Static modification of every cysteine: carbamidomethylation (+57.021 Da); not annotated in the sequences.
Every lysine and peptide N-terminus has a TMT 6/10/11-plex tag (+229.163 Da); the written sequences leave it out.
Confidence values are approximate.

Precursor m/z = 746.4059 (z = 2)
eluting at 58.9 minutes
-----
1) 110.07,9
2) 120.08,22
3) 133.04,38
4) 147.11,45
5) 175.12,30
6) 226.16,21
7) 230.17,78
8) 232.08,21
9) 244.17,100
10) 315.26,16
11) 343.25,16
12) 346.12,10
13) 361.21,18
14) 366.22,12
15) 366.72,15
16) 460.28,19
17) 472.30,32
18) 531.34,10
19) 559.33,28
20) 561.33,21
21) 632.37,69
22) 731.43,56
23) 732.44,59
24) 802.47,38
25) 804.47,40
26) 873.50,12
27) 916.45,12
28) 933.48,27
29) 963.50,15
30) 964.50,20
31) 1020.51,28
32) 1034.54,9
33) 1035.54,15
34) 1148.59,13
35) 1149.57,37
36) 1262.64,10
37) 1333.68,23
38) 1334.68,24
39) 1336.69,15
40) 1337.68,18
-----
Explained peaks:
230.17: intact tag
472.30: b2
175.12: y1
559.33: b3
1020.51: y9
933.48: y8
120.08: Imm-F
343.25: b1
315.26: a1
916.45: y8-NH3
531.34: a3
Match: LESPPTTFSQR (0.90)
Formula: C63[13C]4H107N16[15N]O21; Precursor mass error: +2.7 ppm; Cleavages seen: 4 of 10; Source protein: EG:100G10.7 protein (Spg7, O76867); Precursor neutral mass: 1490.797 Da

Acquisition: Biological source: Drosophila melanogaster. The sample: extract: iPOND streptavidin pull-down of EdU-labelled nascent chromatin; multiplexed conditions: EdU pulse and thymidine chase replicates. The enzyme used for digestion was trypsin. Which fragmentation method? HCD.